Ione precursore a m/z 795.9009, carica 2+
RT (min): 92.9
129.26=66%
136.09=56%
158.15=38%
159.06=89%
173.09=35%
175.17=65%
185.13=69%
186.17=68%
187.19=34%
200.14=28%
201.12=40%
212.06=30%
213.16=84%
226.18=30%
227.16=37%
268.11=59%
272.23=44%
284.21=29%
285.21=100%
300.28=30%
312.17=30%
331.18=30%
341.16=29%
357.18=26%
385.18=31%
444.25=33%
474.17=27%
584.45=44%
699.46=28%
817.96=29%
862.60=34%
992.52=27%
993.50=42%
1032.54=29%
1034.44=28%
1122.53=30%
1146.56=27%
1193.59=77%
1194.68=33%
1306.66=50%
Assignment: NAVIAEMYDALQPR (98%)
Formula: C69H111N19O22S
Monoisotopic mass: 1589.7872 Da
Mass error: +0.0 ppm
Bond coverage: 9 of 13
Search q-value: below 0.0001
Precursor neutral mass: 1589.787 Da
Order not shown by the fragments: N1-V3, A10-Q12
Matched peaks: 136.09 imm(Y) | 158.15 a2 | 175.17 y1 | 268.11 b3-17 | 272.23 y2 | 285.21 b3 | 584.45 y5 | 699.46 y6 | 862.60 y7 | 993.50 y8 | 1122.53 y9 | 1193.59 y10 | 1194.68 y10 isotope | 1306.66 y11

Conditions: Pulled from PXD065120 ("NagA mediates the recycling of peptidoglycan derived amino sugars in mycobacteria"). Species of origin: Mycolicibacterium smegmatis. Experimental condition: material: whole cells; medium: Middlebrook 7H9; time: mid-exponential phase (OD600 0.8); genotype: wild type. Digested with trypsin. Which instrument? Orbitrap Fusion. Fragment masses are of low resolution, good to about 0.5 m/z.